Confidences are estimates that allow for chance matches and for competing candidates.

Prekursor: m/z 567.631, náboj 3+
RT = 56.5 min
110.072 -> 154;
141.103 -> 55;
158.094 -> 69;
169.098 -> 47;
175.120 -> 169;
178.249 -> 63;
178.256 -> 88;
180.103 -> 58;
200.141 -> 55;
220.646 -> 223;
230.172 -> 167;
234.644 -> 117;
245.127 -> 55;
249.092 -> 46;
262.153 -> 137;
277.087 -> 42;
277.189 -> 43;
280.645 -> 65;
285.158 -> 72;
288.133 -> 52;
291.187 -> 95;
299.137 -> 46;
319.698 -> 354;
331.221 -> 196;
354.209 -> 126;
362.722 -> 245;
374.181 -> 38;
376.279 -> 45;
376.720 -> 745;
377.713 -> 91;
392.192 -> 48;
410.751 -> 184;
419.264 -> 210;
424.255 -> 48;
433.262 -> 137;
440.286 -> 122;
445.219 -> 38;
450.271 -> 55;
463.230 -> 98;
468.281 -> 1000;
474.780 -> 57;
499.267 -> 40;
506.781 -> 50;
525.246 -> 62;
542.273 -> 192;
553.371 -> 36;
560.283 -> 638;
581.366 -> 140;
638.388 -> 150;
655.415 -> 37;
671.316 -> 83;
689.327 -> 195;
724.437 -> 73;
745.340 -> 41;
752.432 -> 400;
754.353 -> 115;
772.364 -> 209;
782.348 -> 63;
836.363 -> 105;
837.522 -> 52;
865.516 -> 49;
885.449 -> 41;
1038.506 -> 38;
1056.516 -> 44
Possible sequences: no reliable match
Measured neutral mass: 1699.871 Da

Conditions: Source organism: Desulfitobacterium hafniense DCB-2. Sample details: strain: DCB-2; material: cells; extract: OFF-Gel peptide fraction; fraction: 09. The proteins were cleaved with trypsin. Acquisition: HCD on Orbitrap Fusion Lumos.